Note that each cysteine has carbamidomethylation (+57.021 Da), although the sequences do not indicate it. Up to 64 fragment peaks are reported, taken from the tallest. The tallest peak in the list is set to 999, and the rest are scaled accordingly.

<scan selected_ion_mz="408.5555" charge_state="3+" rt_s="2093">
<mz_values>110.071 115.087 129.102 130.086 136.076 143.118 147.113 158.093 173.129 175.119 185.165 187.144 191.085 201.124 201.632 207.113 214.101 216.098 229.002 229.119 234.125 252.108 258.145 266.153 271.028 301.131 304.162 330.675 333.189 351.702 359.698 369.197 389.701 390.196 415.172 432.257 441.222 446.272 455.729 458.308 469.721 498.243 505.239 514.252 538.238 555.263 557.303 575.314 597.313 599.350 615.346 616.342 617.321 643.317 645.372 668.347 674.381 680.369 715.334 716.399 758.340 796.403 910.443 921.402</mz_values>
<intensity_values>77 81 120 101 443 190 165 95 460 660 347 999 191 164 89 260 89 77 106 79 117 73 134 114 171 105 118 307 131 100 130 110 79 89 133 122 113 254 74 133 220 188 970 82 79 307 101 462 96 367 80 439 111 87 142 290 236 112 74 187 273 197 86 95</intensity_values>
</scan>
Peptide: LVTNQLNHER
Est. probability: 0.99
Modifications: none | Elemental formula: C51H86N18O17 | Theoretical neutral mass: 1222.6418 Da | Share of listed intensity explained: 21% | From protein: Acyl-CoA dehydrogenase FadE26 (fadE26, I6YCA3) | Location: 239-248 | Observed mass: 1222.645 Da | Order not fixed by the main ion series: L1-T3
Interpreted peaks: 110.071 imm(H); 158.093 y1-NH3; 175.119 y1; 185.165 a2; 304.162 y2; 389.701 y6-H2O²⁺; 390.196 y6-NH3²⁺; 441.222 y3; 455.729 y7²⁺; 538.238 y4-NH3; 555.263 y4; 668.347 y5; 796.403 y6; 910.443 y7
Probably co-isolated: YHNVLVEGHR, 3+, precursor 408.55. Ions: 301.131 b2; 369.197 y3; 415.172 b3; 498.243 y4; 597.313 y5

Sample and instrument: Sample origin: Mycobacterium tuberculosis H37Rv. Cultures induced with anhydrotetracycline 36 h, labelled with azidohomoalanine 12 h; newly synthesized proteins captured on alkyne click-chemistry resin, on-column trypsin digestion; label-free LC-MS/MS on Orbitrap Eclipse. Digestion protease: trypsin. Mass spectrometer used: Orbitrap Eclipse.